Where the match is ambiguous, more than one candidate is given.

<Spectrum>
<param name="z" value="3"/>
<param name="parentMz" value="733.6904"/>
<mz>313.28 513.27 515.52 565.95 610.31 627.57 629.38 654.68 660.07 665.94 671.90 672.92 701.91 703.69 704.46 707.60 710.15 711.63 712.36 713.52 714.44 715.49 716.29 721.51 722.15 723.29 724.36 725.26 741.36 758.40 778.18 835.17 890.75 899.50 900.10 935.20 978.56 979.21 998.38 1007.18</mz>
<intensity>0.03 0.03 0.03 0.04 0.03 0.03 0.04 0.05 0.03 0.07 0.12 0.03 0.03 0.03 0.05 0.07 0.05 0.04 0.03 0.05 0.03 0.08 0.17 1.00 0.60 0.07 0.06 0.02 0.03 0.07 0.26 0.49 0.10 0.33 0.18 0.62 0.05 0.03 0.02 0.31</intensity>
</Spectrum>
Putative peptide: ADGSAENLPTLTRDEPEQQK (confidence 99%)
Modifications: none | Chemical formula: C90H147N27O37 | Error: +1.9 ppm | Cleavages seen: 7 of 19 | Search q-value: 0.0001 | Observed mass: 2198.049 Da | Order taken from the database: A1-D2, A5-E6, L8-L11, T12-E15, P16-K20
Fragment assignments: {"y5+": 629.38, "y9++": 565.95, "y13++": 778.18, "y14++ +N": 835.17, "y16++ +AE": 935.20, "y17++ +S": 978.56, "y18++ +G": 1007.18, "y18+++": 671.90, "y12++ or b14++": 721.51, "y15-H2O++ or b17-NH3++": 890.75}

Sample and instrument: Organisms in this study: Bathymodiolus thermophilus and Bathymodiolus azoricus. Conditions of this sample: material: gill tissue. Digestion of the proteins employed trypsin. Fragment m/z values are accurate only to about 0.5.